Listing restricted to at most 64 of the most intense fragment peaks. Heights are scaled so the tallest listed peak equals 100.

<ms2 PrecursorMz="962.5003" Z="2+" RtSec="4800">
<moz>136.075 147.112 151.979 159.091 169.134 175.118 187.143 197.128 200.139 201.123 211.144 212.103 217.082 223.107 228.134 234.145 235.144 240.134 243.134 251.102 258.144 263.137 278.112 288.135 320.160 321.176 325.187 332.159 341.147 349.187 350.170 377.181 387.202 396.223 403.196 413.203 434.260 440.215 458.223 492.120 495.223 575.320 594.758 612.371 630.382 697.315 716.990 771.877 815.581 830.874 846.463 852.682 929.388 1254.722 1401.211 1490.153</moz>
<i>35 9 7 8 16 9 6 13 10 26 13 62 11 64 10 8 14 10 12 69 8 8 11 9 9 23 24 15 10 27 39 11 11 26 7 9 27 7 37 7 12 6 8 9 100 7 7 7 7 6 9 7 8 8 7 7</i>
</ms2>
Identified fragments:
m/z 136.075: Imm-Y
m/z 147.112: y1
m/z 169.134: int(PV-CO)
m/z 197.128: int(PV)
m/z 201.123: int(SI)
m/z 217.082: int(TD)
m/z 223.107: a2
m/z 234.145: y2
m/z 235.144: int(YV-CO)
m/z 240.134: int(VAS-H2O)
m/z 243.134: int(IE)
m/z 251.102: b2
m/z 258.144: int(VAS)
m/z 263.137: int(YV)
m/z 321.176: y3
m/z 332.159: b3-H2O
m/z 350.170: b3
m/z 403.196: b4-H2O
m/z 413.203: int(VTDP)
m/z 434.260: y4
m/z 458.223: int(SIEQ)
m/z 612.371: y6-H2O
m/z 630.382: y6
m/z 846.463: y8
Peptide: SYVASIEQTVTDPVLSSK (probable, 90%)
Mods: none
Elemental formula: C84H138N20O31
Mass error: +1.2 ppm
Matched intensity: 61%
Bonds covered: 8 of 17
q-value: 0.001
Precursor neutral mass: 1922.986 Da
Peptide ends: one end was not made by the enzyme
Stretches of unproven order: S1-Y2, A4-V10, T11-D12, P13-V14

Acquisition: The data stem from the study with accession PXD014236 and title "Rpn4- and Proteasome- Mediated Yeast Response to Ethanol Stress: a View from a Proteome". Sample: Saccharomyces cerevisiae. Experimental condition: medium: YPD. Digestion: trypsin. Acquired on Q Exactive HF.